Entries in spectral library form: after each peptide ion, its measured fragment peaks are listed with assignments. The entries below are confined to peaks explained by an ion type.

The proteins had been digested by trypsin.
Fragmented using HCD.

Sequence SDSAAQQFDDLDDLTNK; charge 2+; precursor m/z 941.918
130.088 11 y1-NH3+
131.082 14 int. SA-CO
147.113 24 y1+
159.077 21 int. SA
200.104 18 int. AQ
203.067 30 b2+
229.118 16 int. DL
230.113 18 int. SAA
261.157 42 y2+
272.088 71 b3-H2O+
290.098 62 b3+
343.126 40 b4-H2O+
361.137 50 b4+
362.205 55 y3+
414.162 53 b5-H2O+
432.174 80 b5+
475.287 21 y4+
573.290 26 y5-NH3+
590.318 58 y5+
705.347 30 y6+
818.420 32 y7+
933.448 56 y8+
1048.488 62 y9+
1195.569 100 y10+
1306.586 54 y11-NH3+
1323.625 35 y11+
1434.647 65 y12-NH3+
Chance of being right: 0.99

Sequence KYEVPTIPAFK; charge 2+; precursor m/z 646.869
101.108 10 a1+
102.055 11 imm(E)
120.081 28 imm(F)
129.103 100 y1-H2O+
130.087 16 y1-NH3+
136.076 26 imm(Y)
147.113 33 y1+
294.182 28 y2+
312.192 7 int. PTI
316.166 11 int. PAF
421.206 7 b3+
462.272 77 y4+
492.283 8 y9-H2O++
520.281 9 b4+
773.458 37 y7+
831.447 20 b7+
872.527 8 y8+
1001.577 9 y9+
1164.621 7 y10+
Chance of being right: 0.99

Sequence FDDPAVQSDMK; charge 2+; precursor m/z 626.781
101.072 4 imm(Q)
104.053 3 imm(M)
120.081 100 imm(F)
129.103 7 y1-H2O+
130.087 4 y1-NH3+
141.102 6 int. PA-CO
147.113 7 y1+
169.097 10 int. PA
185.092 5 int. DP-CO
213.088 4 int. DP
228.135 2 int. VQ
235.108 21 a2+
263.103 20 b2+
268.166 5 int. PAV
278.154 16 y2+
284.124 9 int. DPA
313.115 2 int. QSD-H2O
331.125 4 int. QSD
360.120 2 b3-H2O+
378.130 14 b3+
383.195 3 int. DPAV
393.181 3 y3+
396.224 3 int. PAVQ
438.219 10 y8++
480.214 10 y4+
546.220 2 b5+
590.262 4 y5-H2O+
591.247 7 y5-NH3+
608.272 13 y5+
707.340 15 y6+
778.378 11 y7+
875.430 28 y8+
990.458 9 y9+
1105.489 4 y10+
Chance of being right: 0.99

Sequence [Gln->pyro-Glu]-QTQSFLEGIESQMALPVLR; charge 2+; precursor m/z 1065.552
175.120 12 y1+
271.180 10 y2-NH3+
341.147 14 b3+
410.167 62 b4-H2O+
428.176 16 b4+
484.324 100 y4+
557.237 44 b5-H2O+
575.240 15 b5+
597.412 27 y5+
668.443 22 y6+
1143.613 34 y10+
1313.715 37 y12+
1442.776 20 y13+
Chance of being right: 0.99

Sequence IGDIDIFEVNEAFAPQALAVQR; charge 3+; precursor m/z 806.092
175.119 6 y1+
191.118 2 int. AF-CO
198.124 3 int. PQ-CO
201.123 4 int. DI-CO
214.119 2 int. VN
216.099 2 int. NE-CO
219.114 2 int. AF
226.084 3 int. NE-H2O
226.119 15 int. PQ
229.118 3 int. DI
244.093 8 int. NE
277.119 4 int. FE
286.140 9 b3+
297.155 11 int. APQ
303.177 4 y2+
315.130 5 int. NEA
342.203 2 int. IDI
343.161 4 int. EVN
368.193 3 int. APQA
371.230 3 a4+
376.188 3 int. DIF
399.225 3 b4+
401.167 6 int. GDID
402.246 6 y3+
410.241 4 int. PQAL
433.251 6 y8-NH3++
441.762 29 y8++
472.204 2 int. EVNE
473.283 15 y4+
477.282 3 y9++
481.277 4 int. PQALA
496.240 5 b5-H2O+
505.230 3 int. DIFE
514.251 13 b5+
586.368 16 y5+
599.343 2 a6+
609.324 2 b6-H2O+
627.336 7 b6+
657.405 29 y6+
768.438 4 y7-NH3+
774.406 4 b7+
785.464 14 y7+
865.492 3 y8-NH3+
882.516 100 y8+
903.447 7 b8+
953.554 19 y9+
1002.517 6 b9+
1100.622 17 y10+
1116.557 4 b10+
1171.663 5 y11+
1245.604 5 b11+
1299.621 2 b12-NH3+
1316.636 6 b12+
Chance of being right: 0.99